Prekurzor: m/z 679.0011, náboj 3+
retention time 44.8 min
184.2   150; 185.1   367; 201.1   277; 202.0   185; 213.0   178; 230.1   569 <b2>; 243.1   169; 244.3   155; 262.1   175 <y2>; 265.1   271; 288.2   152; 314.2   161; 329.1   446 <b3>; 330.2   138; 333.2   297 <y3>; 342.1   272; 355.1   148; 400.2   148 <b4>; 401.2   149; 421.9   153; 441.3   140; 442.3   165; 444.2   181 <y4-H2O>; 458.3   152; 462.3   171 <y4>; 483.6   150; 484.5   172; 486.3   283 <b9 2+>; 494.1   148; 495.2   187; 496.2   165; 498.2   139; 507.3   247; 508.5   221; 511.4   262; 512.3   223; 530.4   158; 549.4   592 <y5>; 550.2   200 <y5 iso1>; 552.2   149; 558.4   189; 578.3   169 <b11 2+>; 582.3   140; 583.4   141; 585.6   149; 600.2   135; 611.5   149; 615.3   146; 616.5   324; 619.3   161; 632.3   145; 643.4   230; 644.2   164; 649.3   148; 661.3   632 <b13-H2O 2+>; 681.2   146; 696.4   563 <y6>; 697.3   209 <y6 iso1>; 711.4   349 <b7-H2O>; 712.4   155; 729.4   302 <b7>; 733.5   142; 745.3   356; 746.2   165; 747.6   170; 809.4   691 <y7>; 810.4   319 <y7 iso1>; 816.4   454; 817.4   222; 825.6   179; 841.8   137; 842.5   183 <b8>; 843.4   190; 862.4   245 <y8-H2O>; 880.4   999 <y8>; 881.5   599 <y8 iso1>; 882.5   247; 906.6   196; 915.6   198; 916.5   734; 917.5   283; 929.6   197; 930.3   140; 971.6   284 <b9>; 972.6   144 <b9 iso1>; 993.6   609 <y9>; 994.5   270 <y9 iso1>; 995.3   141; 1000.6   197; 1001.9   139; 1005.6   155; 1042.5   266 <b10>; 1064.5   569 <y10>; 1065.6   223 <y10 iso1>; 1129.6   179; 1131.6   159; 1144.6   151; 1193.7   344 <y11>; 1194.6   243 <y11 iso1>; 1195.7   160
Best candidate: NDVAESLIEAIALM[Oxidation]SEADK, probability 99%
Modifications: oxidation on M14 | Calculated monoisotopic mass: 2033.9827 Da | Mass error: -0.6 ppm | Share of listed intensity explained: 46% | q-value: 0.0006 | Order not shown by the fragments: N1-D2, E5-L7, D18-K19

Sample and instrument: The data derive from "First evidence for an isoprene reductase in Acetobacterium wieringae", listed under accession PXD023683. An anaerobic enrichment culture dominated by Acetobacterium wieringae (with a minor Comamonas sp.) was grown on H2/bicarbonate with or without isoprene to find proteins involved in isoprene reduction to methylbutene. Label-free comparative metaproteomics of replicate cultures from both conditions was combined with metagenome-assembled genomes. Sample details: organism: enrichment culture (Acetobacterium wieringae and Comamonas sp.); material: cells; medium: H2/bicarbonate minimal medium; treatment: no isoprene; time: 10 days. Digestion enzyme: trypsin. Acquired on Orbitrap Fusion Lumos with HCD. Fragment masses are of low resolution, good to about 0.5 m/z.